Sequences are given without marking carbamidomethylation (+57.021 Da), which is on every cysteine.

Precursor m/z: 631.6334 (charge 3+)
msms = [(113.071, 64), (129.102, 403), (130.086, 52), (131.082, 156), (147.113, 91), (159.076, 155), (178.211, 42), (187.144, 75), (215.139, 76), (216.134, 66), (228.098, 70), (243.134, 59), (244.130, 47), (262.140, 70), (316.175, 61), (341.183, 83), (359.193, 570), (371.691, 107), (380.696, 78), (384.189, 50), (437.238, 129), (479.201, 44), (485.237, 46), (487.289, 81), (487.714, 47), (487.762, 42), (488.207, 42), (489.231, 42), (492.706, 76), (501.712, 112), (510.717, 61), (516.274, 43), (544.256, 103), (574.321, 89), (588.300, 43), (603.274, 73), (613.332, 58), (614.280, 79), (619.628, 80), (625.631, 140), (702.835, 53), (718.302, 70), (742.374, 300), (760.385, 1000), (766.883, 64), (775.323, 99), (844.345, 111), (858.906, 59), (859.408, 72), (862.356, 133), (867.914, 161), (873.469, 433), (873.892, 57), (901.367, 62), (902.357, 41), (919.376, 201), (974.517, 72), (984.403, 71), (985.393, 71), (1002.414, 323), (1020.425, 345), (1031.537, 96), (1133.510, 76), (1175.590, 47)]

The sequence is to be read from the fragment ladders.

The precursor at m/z 631.6334, charge 3+, has a neutral mass of 1891.878 Da.

y series, read from the C-terminus, beginning at water plus a proton (19.018):
y1 147.113: +128.095 = K
y2 262.140: +115.027 = D
y3 359.193: +97.053 = P
y4 487.289: +128.096 = K
y5 574.321: +87.032 = S
y? 760.385: +186.064 = a mass that would fit W, or A + D, or E + G
y? 873.469: +113.084 = L/I
y? 974.517: +101.048 = T
y? 1031.537: +57.020 = G
y? 1175.590: +144.053 = a mass that would fit G + S
The whole peptide (MH+) lies 717.30 above the last y ion, matching a gap of unknown composition

b fragments, read from the N-terminus, starting with one proton (1.007):
b2 159.076: +158.069 = a mass that would fit A + S, or G + T
b? 489.231: +330.155 = a gap of unknown composition
b? 603.274: +114.043 = N
b? 718.302: +115.028 = maybe D
b? 775.323: +57.021 = G
b? 862.356: +87.033 = S
b? 919.376: +57.020 = G
b? 1020.425: +101.049 = T
b? 1133.510: +113.085 = L/I

Together the steps give (158.069 Da)(330.155 Da)N(115.028 Da)GSGTL(186.064 Da)SKPDK, with each open stretch written as its mass. Mass does not tell L from I, so L stands for either.

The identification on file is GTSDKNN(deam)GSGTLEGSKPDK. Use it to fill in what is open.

- GT: calculated 158.069, observed 158.069
- SDK: calculated 330.154, observed 330.155
- N(deam): calculated 115.027, observed 115.028
- EG: calculated 186.064, observed 186.064
Whole peptide: calculated 1891.876 Da, measured 1891.878.

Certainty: 95%
Fragment assignments:
760.39,y7
359.19,y3
873.47,y8
129.10,y1-H2O
1020.43,b11
1002.41,b11-H2O
742.37,y7-H2O
919.38,b10
867.91,y17++
131.08,a2
159.08,b2
625.63,precursor-H2O+++
862.36,b9
437.24,y8++
501.71,b11-H2O++
844.35,b9-H2O
371.69,y7-H2O++
775.32,b8
1031.54,y10
147.11,y1
574.32,y5
341.18,y3-H2O
487.29,y4
380.70,y7++
215.14,int(TL)
1133.51,b12
187.14,int(TL-CO)
603.27,b6
859.41,y17-H2O++ isotope
974.52,y9
718.30,b7
262.14,y2
228.10,b3-H2O
216.13,int(SK)
766.88,y15++
901.37,b10-H2O
510.72,b11++
316.18,y6++
858.91,y17-H2O++
243.13,int(LE)
613.33,y6-H2O
873.89,b18++
702.84,y14++
130.09,y1-NH3
1175.59,y12
244.13,y2-H2O
516.27,y10++
588.30,y12++
489.23,b5
487.76,y9++
902.36,b10-NH3